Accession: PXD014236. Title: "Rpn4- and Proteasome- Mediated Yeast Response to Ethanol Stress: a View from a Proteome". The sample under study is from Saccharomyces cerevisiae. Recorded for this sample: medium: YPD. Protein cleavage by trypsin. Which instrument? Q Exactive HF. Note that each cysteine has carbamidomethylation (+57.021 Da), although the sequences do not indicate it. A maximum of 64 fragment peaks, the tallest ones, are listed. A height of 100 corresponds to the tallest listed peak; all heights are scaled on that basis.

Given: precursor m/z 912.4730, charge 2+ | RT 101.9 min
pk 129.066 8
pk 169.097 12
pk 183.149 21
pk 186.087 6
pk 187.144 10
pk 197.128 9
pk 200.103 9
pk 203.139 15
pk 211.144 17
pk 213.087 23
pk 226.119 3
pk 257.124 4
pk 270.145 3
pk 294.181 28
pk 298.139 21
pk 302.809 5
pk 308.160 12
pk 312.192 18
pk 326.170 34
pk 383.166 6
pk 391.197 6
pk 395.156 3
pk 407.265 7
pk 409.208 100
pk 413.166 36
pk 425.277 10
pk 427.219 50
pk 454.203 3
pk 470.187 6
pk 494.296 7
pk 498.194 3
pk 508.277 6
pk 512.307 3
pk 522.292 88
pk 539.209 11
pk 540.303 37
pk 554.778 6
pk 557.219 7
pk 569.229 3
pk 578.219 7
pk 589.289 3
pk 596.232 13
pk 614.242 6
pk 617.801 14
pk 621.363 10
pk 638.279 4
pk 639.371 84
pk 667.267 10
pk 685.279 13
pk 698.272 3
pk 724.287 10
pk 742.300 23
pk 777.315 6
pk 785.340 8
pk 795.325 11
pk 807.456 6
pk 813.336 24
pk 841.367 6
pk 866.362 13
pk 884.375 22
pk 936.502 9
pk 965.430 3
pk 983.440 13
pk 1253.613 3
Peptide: DPITIVPAEDGSGAGAAVIA - high
Elemental formula: C79H130N20O29; Precursor mass error: +0.1 ppm; Matched intensity: 70%; Protein: Hexokinase-1 (HXK1, P04806); Order taken from the database: D1-P2, P7-A8, D10-V18, I19-A20
Peak labels:
pk 129.066 8 = internal-GA
pk 169.097 12 = internal-PA
pk 183.149 21 = internal-PI-CO
pk 186.087 6 = internal-GAG
pk 187.144 10 = n/a
pk 197.128 9 = internal-VP
pk 200.103 9 = internal-AGA
pk 203.139 15 = y2
pk 211.144 17 = internal-PI
pk 213.087 23 = b2
pk 226.119 3 = n/a
pk 257.124 4 = internal-GAGA
pk 270.145 3 = n/a
pk 294.181 28 = internal-PIT-H2O
pk 298.139 21 = internal-PAE
pk 302.809 5 = n/a
pk 308.160 12 = b3-H2O
pk 312.192 18 = internal-PIT
pk 326.170 34 = b3
pk 383.166 6 = n/a
pk 391.197 6 = n/a
pk 395.156 3 = n/a
pk 407.265 7 = n/a
pk 409.208 100 = b4-H2O
pk 413.166 36 = internal-PAED
pk 425.277 10 = internal-PITI
pk 427.219 50 = b4
pk 454.203 3 = n/a
pk 470.187 6 = internal-PAEDG
pk 494.296 7 = n/a
pk 498.194 3 = n/a
pk 508.277 6 = n/a
pk 512.307 3 = a5
pk 522.292 88 = b5-H2O
pk 539.209 11 = n/a
pk 540.303 37 = b5
pk 554.778 6 = n/a
pk 557.219 7 = internal-PAEDGS
pk 569.229 3 = n/a
pk 578.219 7 = n/a
pk 589.289 3 = n/a
pk 596.232 13 = n/a
pk 614.242 6 = n/a
pk 617.801 14 = n/a
pk 621.363 10 = b6-H2O
pk 638.279 4 = n/a
pk 639.371 84 = b6
pk 667.267 10 = n/a
pk 685.279 13 = n/a
pk 698.272 3 = n/a
pk 724.287 10 = n/a
pk 742.300 23 = n/a
pk 777.315 6 = n/a
pk 785.340 8 = n/a
pk 795.325 11 = n/a
pk 807.456 6 = b8
pk 813.336 24 = n/a
pk 841.367 6 = n/a
pk 866.362 13 = n/a
pk 884.375 22 = n/a
pk 936.502 9 = b9
pk 965.430 3 = n/a
pk 983.440 13 = n/a
pk 1253.613 3 = n/a